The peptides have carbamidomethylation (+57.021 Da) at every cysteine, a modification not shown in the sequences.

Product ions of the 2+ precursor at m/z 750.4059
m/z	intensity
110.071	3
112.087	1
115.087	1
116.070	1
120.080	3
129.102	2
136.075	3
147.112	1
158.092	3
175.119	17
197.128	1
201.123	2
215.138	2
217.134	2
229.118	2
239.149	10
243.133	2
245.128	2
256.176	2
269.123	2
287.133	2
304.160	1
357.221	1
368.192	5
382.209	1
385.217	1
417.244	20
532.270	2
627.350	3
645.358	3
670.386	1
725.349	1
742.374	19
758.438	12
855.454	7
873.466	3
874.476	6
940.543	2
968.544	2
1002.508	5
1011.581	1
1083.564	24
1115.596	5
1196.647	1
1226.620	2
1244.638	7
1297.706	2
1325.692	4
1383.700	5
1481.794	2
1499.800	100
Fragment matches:
y(1) +R 175.119
y(2) +E 304.160
y(3) +L 417.244
y(4) +D 532.270
y(5) +L 645.358
y(6) +L 758.438
y(7) +D 873.466
y(8) +E 1002.508
y(9) +L 1115.596
y(10) +E 1244.638
b(2) +VR 256.176
b(3) +E 385.217
b(5) +LE 627.350
b(6) +D 742.374
b(7) +L 855.454
b(8) +L 968.544
b(9) +D 1083.564
b(10) +L 1196.647
b(11) +E 1325.692
y(1)-NH3 158.092
y(2)-NH3 287.133
y(10)-H2O 1226.620
y(11)-NH3 1383.700
b(2)-NH3 239.149
b(3)-NH3 368.192
b(6)-NH3 725.349
a(3) 357.221
a(8) 940.543
prec 1499.800
int(DL-CO) 201.123
int(EL-CO) 215.138
int(DL) 229.118
int(EL) 243.133
Imm-R-NH3 112.087
First choice: VRELEDLLDLER, 99%
PTMs: none
Chemical formula: C64H110N18O23
Calculated mass: 1498.7991 Da
Neutral mass: 1498.797 Da
Residues the ladder does not order: V1-R2

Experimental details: The material is from Schistosoma mansoni. Recorded for this sample: material: male posterior third (back end); time: adult, 45 days after mouse infection; sex: male. Digest: trypsin.